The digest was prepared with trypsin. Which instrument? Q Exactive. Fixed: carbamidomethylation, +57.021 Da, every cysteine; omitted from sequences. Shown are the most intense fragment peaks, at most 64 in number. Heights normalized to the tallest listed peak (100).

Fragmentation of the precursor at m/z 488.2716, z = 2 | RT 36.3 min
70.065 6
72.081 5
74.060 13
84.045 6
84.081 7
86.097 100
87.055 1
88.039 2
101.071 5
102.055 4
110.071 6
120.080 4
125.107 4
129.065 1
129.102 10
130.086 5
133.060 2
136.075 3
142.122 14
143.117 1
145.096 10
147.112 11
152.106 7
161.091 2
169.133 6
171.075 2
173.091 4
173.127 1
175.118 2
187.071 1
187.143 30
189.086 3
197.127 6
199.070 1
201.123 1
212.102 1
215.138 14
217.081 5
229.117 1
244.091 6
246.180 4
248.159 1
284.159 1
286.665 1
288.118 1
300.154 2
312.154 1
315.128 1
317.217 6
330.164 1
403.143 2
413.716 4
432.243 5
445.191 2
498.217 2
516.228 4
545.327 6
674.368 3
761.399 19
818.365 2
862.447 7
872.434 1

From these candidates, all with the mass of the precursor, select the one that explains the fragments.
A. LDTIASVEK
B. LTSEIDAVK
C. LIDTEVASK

B, LTSEIDAVK. Ion matches (b and y): 4 for A, 9 for B and 2 for C.

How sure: 99%
Fragment ions: 72.081 = V immonium, 74.060 = T immonium, 84.045 = E-H2O immonium, 84.081 = K-NH3 immonium, 86.097 = L/I immonium, 88.039 = D immonium, 102.055 = E immonium, 129.102 = y1-H2O, 130.086 = y1-NH3, 147.112 = y1, 161.091 = int. TS-CO, 171.075 = int. TS-H2O, 187.071 = int. DA, 187.143 = a2, 189.086 = int. TS, 197.127 = b2-H2O, 199.070 = int. SE-H2O, 201.123 = int. ID-CO, 215.138 = b2, 217.081 = int. SE, 229.117 = int. ID, 246.180 = y2, 284.159 = b3-H2O, 300.154 = int. IDA, 312.154 = int. SEI-H2O, 317.217 = y3, 330.164 = int. SEI, 432.243 = y4, 445.191 = int. SEID, 545.327 = y5, 674.368 = y6, 761.399 = y7, 862.447 = y8